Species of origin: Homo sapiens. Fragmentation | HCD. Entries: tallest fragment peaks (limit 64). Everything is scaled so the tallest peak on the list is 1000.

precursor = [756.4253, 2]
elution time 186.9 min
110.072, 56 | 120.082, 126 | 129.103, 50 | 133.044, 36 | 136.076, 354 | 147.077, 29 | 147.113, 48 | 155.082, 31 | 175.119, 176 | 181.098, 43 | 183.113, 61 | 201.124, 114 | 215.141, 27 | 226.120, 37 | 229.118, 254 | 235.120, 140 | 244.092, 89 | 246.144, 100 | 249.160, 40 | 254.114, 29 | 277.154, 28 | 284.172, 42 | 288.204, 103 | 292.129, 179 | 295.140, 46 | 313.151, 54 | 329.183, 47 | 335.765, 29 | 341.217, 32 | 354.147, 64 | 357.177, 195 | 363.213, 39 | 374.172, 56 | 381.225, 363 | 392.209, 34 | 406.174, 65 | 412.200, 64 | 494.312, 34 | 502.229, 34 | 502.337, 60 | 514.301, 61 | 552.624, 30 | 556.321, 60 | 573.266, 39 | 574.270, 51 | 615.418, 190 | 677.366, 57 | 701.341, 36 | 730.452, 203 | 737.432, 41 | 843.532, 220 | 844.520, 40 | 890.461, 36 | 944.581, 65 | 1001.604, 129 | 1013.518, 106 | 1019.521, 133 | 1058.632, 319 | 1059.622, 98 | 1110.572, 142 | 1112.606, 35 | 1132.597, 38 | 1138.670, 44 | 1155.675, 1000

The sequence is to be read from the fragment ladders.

A neutral mass of 1510.836 Da follows from the precursor at m/z 756.4253 with charge 2+.

y ions in order from the C-terminus, measured from water plus a proton (19.018):
y1 175.119: +156.101 = R
y2 288.204: +113.085 = L/I
y4 502.337: +214.133 = a gap, perhaps L/I + T
y5 615.418: +113.081 = L/I
y6 730.452: +115.034 = D
y7 843.532: +113.080 = L/I
y8 944.581: +101.049 = T
y9 1001.604: +57.023 = G
y10 1058.632: +57.028 = G
y11 1155.675: +97.043 = P
Subtract the last y ion from the whole peptide (MH+): 356.17 = a stretch of undetermined residues

b ladder from the N-terminus, baseline proton = 1.007:
b2 229.118: +228.111 = a gap, perhaps D + L/I, or E + V, or M + P
b3 357.177: +128.059 = Q

So far the sequence reads [228.111]QPGGTLDL[214.133]LR, with masses in place of the unread parts. L = Leu or Ile.

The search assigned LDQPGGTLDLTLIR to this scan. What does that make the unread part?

- LD: calculated 228.111, observed 228.111
- TL: calculated 214.132, observed 214.133
Calculated mass 1510.836 Da; observed 1510.836 Da.

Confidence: 99%
Peak assignments: PG internal = 155.082 | y1 = 175.119 | a2 = 201.124 | TL internal = 215.141 | QP internal = 226.120 | b2 = 229.118 | DQ internal = 244.092 | y2 = 288.204 | PGGT internal = 313.151 | a3 = 329.183 | b3 = 357.177 | y4 = 502.337 | y5 = 615.418 | y6 = 730.452 | y7 = 843.532 | y8 = 944.581 | y9 = 1001.604 | y10 = 1058.632 | y11 = 1155.675